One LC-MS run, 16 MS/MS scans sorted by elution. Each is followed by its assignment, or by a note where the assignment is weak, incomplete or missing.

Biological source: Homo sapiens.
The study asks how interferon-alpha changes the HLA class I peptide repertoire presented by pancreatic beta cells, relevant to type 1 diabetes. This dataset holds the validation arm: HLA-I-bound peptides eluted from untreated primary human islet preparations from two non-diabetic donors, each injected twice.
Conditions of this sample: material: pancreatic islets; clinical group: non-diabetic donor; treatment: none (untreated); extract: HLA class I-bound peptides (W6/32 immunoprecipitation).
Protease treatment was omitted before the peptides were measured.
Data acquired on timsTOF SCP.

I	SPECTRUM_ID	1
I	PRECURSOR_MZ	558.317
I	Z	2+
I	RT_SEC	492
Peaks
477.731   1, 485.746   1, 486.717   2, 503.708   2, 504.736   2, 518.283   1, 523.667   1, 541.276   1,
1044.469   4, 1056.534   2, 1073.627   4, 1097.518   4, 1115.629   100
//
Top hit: not identified

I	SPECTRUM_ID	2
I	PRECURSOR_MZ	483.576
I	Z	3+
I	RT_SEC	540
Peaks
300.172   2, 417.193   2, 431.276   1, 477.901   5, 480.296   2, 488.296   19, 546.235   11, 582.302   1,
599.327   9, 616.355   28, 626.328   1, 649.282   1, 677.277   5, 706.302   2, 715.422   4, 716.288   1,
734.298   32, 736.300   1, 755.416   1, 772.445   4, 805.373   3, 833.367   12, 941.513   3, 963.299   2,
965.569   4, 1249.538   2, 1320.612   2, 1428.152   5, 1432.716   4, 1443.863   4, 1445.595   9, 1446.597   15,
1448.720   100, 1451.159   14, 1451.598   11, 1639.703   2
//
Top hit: RMEEMGVQGGRAK
Match confidence: probable, 90%
Alternatives: none found
Calculated monoisotopic mass: 1447.7024 Da
Intensity explained: 74%
Assignments:
mz,ion
417.19,b3
431.28,y4
477.90,p-NH3+++
488.30,y5
546.24,b4
599.33,y6-NH3
616.36,y6
649.28,a5
677.28,b5
706.30,a6
715.42,y7
716.29,b6-H2O
734.30,b6
755.42,y8-NH3
772.45,y8
805.37,a7
833.37,b7
1448.72,p

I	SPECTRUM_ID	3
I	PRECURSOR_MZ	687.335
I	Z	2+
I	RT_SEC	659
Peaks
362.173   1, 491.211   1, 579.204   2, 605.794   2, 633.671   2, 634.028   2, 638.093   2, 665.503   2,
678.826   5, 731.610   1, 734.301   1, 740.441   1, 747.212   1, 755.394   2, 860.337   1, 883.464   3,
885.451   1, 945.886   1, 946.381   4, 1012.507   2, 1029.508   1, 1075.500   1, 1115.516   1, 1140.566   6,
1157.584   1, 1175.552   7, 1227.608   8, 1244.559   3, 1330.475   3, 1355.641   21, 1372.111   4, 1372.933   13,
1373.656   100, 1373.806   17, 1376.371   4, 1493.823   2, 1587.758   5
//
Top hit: VVTKPDDQEQSQ
Match confidence: secure, 99%
Alternatives: none found
Calculated monoisotopic mass: 1372.6470 Da
Intensity explained: 60%
Protein: Inter-alpha-trypsin inhibitor heavy chain H4 (ITIH4, Q14624)
Assignments:
mz,ion
362.17,y3
491.21,y4
605.79,b11-NH3++
678.83,p-NH3++
734.30,y6
755.39,b7
883.46,b8
946.38,y8
1012.51,b9
1140.57,b10
1175.55,y10
1227.61,b11
1373.66,p

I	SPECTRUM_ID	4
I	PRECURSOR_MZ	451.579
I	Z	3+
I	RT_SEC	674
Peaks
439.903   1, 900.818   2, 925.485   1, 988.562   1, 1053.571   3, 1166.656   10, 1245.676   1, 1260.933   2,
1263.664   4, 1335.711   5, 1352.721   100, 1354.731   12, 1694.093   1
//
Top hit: none found

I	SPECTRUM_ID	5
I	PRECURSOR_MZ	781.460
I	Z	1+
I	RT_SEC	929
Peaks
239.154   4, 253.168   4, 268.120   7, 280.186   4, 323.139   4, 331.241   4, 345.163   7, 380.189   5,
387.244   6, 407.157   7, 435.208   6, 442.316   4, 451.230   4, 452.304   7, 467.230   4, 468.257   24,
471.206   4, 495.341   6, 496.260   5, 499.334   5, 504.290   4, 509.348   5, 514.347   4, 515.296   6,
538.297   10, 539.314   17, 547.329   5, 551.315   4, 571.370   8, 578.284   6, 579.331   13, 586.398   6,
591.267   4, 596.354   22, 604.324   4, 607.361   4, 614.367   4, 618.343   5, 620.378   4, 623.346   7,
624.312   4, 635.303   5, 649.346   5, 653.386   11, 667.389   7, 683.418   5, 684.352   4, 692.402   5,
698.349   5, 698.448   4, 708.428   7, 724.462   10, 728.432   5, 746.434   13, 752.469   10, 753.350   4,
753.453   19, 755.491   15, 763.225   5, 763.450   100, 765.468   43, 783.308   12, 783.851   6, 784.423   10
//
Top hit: NAPPAKLA
Match confidence: probable, 95%
Alternatives: none found
Calculated monoisotopic mass: 780.4494 Da
Intensity explained: 29%
Protein: Fanconi-associated nuclease 1 (FAN1, Q9Y2M0)
Assignments:
mz,ion
331.24,y3
380.19,b4
451.23,b5
499.33,y5
579.33,b6
596.35,y6
667.39,y7
692.40,b7
763.45,p-H2O

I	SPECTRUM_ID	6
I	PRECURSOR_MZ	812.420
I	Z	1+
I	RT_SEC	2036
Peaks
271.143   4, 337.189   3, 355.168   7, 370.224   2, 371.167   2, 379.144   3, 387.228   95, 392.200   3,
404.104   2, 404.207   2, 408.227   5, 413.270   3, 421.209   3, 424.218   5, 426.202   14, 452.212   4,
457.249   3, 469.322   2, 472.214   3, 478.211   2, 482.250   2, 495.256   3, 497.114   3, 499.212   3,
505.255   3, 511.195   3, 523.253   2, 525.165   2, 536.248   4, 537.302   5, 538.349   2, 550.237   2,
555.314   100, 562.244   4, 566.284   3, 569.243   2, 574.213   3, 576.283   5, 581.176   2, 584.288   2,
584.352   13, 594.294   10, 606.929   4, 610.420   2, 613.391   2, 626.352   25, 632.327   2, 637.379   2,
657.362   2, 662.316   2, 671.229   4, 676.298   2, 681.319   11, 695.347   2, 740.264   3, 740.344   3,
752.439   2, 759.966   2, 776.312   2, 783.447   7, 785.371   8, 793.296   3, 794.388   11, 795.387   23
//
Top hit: DAAPAPASI
Match confidence: probable, 95%
Alternatives: none found
Calculated monoisotopic mass: 811.4076 Da
Intensity explained: 68%
Protein: tRNA endonuclease ANKZF1 (ANKZF1, Q9H8Y5)
Assignments:
mz,ion
337.19,APAP internal
355.17,b4
387.23,y4
424.22,PAPAS internal
426.20,b5
495.26,a6
505.26,b6-H2O
523.25,b6
537.30,y6-H2O
555.31,y6
576.28,b7-H2O
594.29,b7
626.35,y7
681.32,b8
794.39,p-H2O
795.39,p-NH3

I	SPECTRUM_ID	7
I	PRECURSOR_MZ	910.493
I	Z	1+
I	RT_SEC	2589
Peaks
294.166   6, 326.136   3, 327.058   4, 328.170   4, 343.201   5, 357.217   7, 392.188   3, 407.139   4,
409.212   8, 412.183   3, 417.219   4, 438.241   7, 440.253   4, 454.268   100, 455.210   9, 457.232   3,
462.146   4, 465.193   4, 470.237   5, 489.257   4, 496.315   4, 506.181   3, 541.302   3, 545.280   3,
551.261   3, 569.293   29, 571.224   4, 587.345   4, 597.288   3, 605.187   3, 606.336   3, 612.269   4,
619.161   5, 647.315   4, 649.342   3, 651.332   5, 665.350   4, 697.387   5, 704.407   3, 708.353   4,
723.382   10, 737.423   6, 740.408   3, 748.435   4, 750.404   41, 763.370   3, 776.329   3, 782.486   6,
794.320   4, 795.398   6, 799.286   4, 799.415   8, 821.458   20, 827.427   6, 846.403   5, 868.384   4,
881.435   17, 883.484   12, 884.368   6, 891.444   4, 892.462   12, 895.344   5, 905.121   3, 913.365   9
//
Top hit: LEVDPPVAA
Match confidence: probable, 95%
Alternatives: none found
Calculated monoisotopic mass: 909.4807 Da
Intensity explained: 46%
Protein: Msx2-interacting protein (SPEN, Q96T58)
Assignments:
mz,ion
357.22,y4
409.21,VDPP internal
454.27,y5
457.23,b4
569.29,y6
651.33,b6
750.40,b7
821.46,b8
892.46,p-H2O

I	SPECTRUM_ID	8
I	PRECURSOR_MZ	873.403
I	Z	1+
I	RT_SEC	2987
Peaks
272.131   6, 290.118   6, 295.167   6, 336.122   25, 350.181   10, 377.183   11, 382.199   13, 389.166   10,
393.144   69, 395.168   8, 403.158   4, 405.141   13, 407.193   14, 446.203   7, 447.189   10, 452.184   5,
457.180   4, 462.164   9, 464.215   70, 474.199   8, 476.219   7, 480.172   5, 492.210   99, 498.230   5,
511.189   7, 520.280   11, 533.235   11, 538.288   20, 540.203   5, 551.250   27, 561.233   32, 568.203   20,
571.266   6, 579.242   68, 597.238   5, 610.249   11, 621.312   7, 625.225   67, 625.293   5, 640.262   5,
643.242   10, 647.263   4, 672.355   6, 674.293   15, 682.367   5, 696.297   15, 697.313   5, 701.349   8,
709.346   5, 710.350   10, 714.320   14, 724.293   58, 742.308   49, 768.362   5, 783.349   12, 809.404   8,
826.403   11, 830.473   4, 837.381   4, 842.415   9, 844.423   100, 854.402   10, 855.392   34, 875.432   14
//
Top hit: DGYGVSYI
Match confidence: probable, 95%
Alternatives: none found
Calculated monoisotopic mass: 872.3916 Da
Intensity explained: 56%
Protein: Carnitine O-palmitoyltransferase 1, liver isoform (CPT1A, P50416)
Assignments:
mz,ion
295.17,y2
336.12,b3
377.18,GYGV internal
382.20,y3
393.14,b4
407.19,YGVS internal
464.22,a5
474.20,b5-H2O
492.21,b5
520.28,y5-H2O
538.29,y5
551.25,a6
561.23,b6-H2O
579.24,b6
701.35,y6
714.32,a7
724.29,b7-H2O
742.31,b7
855.39,p-H2O

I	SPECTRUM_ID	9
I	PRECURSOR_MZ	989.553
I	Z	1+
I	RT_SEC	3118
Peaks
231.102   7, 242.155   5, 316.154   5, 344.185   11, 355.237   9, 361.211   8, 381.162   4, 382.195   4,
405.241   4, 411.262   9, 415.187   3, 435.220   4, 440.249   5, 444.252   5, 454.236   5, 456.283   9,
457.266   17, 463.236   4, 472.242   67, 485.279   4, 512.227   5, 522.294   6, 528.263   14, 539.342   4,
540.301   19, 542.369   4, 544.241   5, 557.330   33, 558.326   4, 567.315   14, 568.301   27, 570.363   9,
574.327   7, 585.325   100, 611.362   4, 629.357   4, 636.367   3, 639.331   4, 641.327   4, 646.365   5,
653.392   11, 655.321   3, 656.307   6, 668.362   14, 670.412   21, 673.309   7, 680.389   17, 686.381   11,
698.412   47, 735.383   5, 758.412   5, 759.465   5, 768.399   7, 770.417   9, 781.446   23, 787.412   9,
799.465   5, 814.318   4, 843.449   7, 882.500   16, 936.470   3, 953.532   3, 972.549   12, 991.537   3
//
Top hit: TEIQLLTTA
Match confidence: probable, 95%
Alternatives: none found
Calculated monoisotopic mass: 988.5441 Da
Intensity explained: 63%
Protein: Lysine-specific demethylase 9 (RSBN1, Q5VWQ0)
Assignments:
mz,ion
231.10,b2
242.16,IQ internal
344.19,b3
355.24,IQL internal
405.24,y4
444.25,a4
454.24,b4-H2O
456.28,QLLT internal
472.24,b4
557.33,a5
558.33,a5 iso1
567.32,b5-H2O
568.30,b5-NH3
585.33,b5
629.36,y6-NH3
646.37,y6
670.41,a6
680.39,b6-H2O
698.41,b6
759.47,y7
781.45,b7-H2O
799.47,b7
882.50,b8-H2O
972.55,p-NH3

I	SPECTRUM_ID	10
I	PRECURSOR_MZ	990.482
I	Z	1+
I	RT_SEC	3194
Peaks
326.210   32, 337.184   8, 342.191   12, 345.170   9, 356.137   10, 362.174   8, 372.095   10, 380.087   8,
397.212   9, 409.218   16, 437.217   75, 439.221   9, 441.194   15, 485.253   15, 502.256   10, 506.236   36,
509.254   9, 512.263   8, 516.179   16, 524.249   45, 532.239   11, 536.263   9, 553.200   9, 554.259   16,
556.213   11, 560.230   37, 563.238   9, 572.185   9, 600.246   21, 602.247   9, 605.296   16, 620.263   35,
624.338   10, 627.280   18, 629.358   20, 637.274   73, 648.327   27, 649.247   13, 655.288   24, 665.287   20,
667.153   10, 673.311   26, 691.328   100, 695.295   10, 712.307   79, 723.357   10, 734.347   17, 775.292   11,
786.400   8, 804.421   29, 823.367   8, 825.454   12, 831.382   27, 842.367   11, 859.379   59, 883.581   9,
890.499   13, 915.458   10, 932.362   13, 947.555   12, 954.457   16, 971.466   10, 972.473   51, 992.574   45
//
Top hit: DAIHSMGFI
Match confidence: secure, 98%
Alternatives: none found
Calculated monoisotopic mass: 989.4641 Da
Intensity explained: 50%
Protein: Rho-associated protein kinase 1 (ROCK1, Q13464)
Assignments:
mz,ion
356.14,HSM internal
409.22,a4
437.22,b4
506.24,b5-H2O
524.25,b5
536.26,y5-H2O
554.26,y5
637.27,b6-H2O
655.29,b6
673.31,y6-H2O
691.33,y6
712.31,b7
786.40,y7-H2O
804.42,y7
831.38,a8
859.38,b8
972.47,p-H2O

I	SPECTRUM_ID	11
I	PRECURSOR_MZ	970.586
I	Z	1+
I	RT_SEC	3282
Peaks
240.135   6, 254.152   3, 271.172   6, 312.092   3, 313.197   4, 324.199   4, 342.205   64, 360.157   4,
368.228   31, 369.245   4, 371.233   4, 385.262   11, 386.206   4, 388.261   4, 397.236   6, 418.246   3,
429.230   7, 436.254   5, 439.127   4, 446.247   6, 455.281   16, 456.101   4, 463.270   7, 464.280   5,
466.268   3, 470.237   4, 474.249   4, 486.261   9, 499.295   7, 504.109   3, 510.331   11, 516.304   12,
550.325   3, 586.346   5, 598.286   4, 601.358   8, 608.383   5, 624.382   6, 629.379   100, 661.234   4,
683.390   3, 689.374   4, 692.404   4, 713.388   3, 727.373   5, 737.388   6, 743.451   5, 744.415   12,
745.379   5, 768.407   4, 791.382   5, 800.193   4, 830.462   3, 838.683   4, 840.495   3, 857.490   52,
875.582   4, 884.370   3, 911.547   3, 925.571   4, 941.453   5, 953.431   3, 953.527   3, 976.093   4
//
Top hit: LLDLMPRL
Match confidence: secure, 98%
Alternatives: none found
Calculated monoisotopic mass: 969.5681 Da
Intensity explained: 53%
Protein: Integrator complex subunit 4 (INTS4, Q96HW7)
Assignments:
mz,ion
342.21,b3
360.16,DLM internal
385.26,y3
455.28,b4
516.30,y4
586.35,b5
629.38,y5
683.39,b6
727.37,y6-NH3
744.42,y6
840.50,y7-NH3
857.49,y7
953.53,p-NH3

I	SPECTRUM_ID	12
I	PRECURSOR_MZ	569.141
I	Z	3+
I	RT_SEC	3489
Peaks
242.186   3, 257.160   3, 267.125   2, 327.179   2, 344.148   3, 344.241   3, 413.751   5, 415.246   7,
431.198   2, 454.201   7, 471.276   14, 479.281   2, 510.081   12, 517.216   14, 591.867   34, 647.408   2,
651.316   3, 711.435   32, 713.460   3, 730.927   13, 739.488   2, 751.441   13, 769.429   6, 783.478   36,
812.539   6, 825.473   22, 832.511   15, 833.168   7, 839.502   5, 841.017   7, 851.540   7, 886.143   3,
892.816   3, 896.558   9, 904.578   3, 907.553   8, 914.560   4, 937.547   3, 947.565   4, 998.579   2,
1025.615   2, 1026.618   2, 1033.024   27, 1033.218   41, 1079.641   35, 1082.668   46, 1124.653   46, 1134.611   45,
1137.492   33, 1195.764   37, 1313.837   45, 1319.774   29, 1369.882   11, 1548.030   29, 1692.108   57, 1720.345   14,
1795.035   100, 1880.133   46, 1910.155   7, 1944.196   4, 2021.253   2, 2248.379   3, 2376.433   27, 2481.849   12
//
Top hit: none found

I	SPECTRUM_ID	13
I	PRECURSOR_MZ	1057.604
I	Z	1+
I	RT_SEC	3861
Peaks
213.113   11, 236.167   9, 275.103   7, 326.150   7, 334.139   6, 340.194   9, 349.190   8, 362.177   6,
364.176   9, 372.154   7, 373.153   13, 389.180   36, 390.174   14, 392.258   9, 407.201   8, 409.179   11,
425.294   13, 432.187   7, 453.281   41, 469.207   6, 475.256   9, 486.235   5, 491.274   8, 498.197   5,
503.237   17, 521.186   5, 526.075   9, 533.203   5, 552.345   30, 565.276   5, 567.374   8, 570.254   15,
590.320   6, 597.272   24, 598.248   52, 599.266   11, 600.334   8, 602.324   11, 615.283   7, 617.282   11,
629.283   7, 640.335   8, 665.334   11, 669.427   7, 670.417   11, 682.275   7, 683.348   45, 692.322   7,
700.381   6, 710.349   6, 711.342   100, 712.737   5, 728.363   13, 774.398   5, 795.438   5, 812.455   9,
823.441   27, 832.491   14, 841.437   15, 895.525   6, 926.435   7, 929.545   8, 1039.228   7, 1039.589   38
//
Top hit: QPYPEILVV
Match confidence: secure, 98%
Alternatives: none found
Calculated monoisotopic mass: 1056.5855 Da
Intensity explained: 49%
Protein: Receptor-interacting serine/threonine-protein kinase 2 (RIPK2, O43353)
Assignments:
mz,ion
340.19,PEI internal
372.15,YPE-H2O internal
389.18,b3
390.17,YPE internal
469.21,b4-NH3
486.24,b4
552.35,PEILV internal
597.27,b5-H2O
598.25,b5-NH3
615.28,b5
669.43,y6
710.35,b6-H2O
711.34,b6-NH3
728.36,b6
823.44,b7-H2O
832.49,y7
841.44,b7
929.55,y8
1039.59,p-H2O

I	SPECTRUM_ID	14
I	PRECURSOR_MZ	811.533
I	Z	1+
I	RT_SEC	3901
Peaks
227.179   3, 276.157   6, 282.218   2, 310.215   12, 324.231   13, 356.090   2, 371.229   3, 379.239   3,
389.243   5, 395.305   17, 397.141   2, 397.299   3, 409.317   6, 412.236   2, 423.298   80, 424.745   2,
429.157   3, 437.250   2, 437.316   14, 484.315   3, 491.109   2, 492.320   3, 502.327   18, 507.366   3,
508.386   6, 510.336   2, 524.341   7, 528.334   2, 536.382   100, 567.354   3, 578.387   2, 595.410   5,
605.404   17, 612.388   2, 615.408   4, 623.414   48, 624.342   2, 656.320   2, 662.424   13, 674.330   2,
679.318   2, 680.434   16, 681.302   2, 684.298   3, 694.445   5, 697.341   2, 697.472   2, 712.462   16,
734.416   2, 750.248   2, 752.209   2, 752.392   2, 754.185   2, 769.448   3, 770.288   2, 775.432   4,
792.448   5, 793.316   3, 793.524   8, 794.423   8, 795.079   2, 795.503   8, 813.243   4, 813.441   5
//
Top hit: VPIILSGI
Match confidence: secure, 98%
Alternatives: none found
Calculated monoisotopic mass: 810.5215 Da
Intensity explained: 78%
Protein: MAX gene-associated protein (MGA, Q8IWI9)
Assignments:
mz,ion
227.18,II internal
276.16,y3
282.22,a3
310.22,b3
324.23,PII internal
371.23,y4-H2O
389.24,y4
395.31,a4
423.30,b4
437.32,PIIL internal
484.32,y5-H2O
502.33,y5
508.39,a5
524.34,PIILS internal
536.38,b5
605.40,b6-H2O
615.41,y6
623.41,b6
662.42,b7-H2O
680.43,b7
694.45,y7-H2O
712.46,y7
793.52,p-H2O

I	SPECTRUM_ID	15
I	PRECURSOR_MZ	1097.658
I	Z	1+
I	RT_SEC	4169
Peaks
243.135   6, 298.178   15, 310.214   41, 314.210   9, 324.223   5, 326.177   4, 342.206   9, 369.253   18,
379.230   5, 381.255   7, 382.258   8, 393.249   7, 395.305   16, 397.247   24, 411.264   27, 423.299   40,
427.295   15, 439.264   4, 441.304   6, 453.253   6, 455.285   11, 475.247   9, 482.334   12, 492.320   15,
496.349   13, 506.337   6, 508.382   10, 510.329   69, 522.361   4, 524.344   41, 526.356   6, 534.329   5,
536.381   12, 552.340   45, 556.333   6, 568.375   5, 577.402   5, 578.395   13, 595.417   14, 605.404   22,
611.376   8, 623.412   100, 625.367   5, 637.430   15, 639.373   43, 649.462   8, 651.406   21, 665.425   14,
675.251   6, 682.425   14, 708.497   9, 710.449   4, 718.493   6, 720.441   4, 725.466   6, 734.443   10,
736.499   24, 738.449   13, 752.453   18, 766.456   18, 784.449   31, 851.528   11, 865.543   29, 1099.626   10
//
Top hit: LLSPLVLEVD
Match confidence: secure, 98%
Alternatives: none found
Calculated monoisotopic mass: 1096.6380 Da
Intensity explained: 55%
Protein: Keratin, type II cytoskeletal 8 (KRT8, P05787)
Assignments:
mz,ion
298.18,LSP internal
310.21,PLV internal
314.21,b3
342.21,VLE internal
397.25,SPLV internal
411.26,b4
423.30,PLVL internal
455.29,LVLE internal
475.25,y4
496.35,a5
506.34,b5-H2O
524.34,b5
552.34,PLVLE internal
595.42,a6
605.40,b6-H2O
623.41,b6
651.41,PLVLEV internal
708.50,a7
718.49,b7-H2O
736.50,b7
766.46,y7-H2O
784.45,y7
865.54,b8

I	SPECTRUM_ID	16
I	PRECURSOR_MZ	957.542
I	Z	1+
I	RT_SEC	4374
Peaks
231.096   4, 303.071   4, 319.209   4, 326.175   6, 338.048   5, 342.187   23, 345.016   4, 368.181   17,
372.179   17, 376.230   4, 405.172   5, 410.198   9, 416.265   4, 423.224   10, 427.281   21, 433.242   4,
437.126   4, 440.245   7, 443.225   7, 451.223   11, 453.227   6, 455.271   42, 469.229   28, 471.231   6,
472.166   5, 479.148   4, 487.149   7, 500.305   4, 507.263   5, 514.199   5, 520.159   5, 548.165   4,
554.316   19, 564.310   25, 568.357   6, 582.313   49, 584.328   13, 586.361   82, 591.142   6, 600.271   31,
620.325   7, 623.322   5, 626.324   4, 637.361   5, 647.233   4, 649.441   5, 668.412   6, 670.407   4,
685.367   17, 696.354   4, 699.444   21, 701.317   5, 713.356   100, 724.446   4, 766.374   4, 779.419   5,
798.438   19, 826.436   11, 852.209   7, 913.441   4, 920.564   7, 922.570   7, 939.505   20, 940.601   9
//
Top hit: EELPLMLL
Match confidence: probable, 95%
Alternatives: none found
Calculated monoisotopic mass: 956.5253 Da
Intensity explained: 61%
Protein: E3 ubiquitin-protein ligase RNF213 (RNF213, Q63HN8)
Assignments:
mz,ion
231.10,a2
342.19,PLM internal
372.18,b3
376.23,y3
451.22,b4-H2O
455.27,LPLM internal
469.23,b4
554.32,a5
564.31,b5-H2O
582.31,b5
586.36,y5
685.37,a6
699.44,y6
713.36,b6
798.44,a7
826.44,b7
939.51,p-H2O